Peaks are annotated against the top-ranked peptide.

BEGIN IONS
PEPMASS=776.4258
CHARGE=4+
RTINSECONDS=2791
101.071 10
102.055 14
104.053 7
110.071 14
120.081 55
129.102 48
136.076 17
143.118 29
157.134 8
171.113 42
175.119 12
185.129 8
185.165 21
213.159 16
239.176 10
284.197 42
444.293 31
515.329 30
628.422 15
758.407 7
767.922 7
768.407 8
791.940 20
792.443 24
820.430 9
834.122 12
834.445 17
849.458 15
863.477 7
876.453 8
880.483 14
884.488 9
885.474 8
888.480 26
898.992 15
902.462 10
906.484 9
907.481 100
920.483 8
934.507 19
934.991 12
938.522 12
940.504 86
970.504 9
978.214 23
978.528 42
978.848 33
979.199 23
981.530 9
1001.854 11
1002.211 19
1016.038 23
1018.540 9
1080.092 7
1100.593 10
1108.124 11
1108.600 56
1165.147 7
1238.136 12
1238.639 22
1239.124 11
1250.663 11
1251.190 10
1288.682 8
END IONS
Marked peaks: immonium E (102.055) | immonium M (104.053) | immonium Y (136.076) | a2 (143.118) | internal AI-CO (157.134) | b2 (171.113) | y1 (175.119) | internal AI (185.129) | internal IV-CO (185.165) | internal IV (213.159) | b3 (284.197) | y4 (444.293) | y5 (515.329) | y6 (628.422) | y15(2+) (791.940) | y15(2+) 13C (792.443) | y24(3+) (834.122) | y16(2+) (849.458) | y17(2+) (898.992) | y26(3+) (907.481) | y18(2+) (934.507) | y27(3+) (940.504) | y28(3+) (978.214) | y19(2+) (1016.038) | y20(2+) (1080.092) | y10 (1100.593) | y21(2+) (1108.600) | y22(2+) (1165.147) | b24(2+) (1238.136) | b24(2+) 13C (1238.639) | y24(2+) (1250.663) | b13-H2O (1288.682)
Hits: {"VAIVGYGNIGKYAVDALRAAPDMELAGIVR": "99%"}
Formula: C139H228N38O40S
Error: +1.5 ppm
Matched intensity: 61%
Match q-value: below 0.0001
Source protein: Meso-diaminopimelate D-dehydrogenase (Amuc_0581, B2UPE1)
Observed mass: 3101.674 Da
Order taken from the database: V1-A2, G5-Y6, G7-N8, A16-A20, P21-E24, G27-V29

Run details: The sample under study is from Akkermansia muciniphila ATCC BAA-835. Sample details: strain: MucT (ATCC BAA-835); material: cells; medium: basal medium; treatment: vehicle control; time: 21 h. Proteins were cut into peptides with trypsin. Instrument: Orbitrap Exploris 480 (fragmentation by HCD).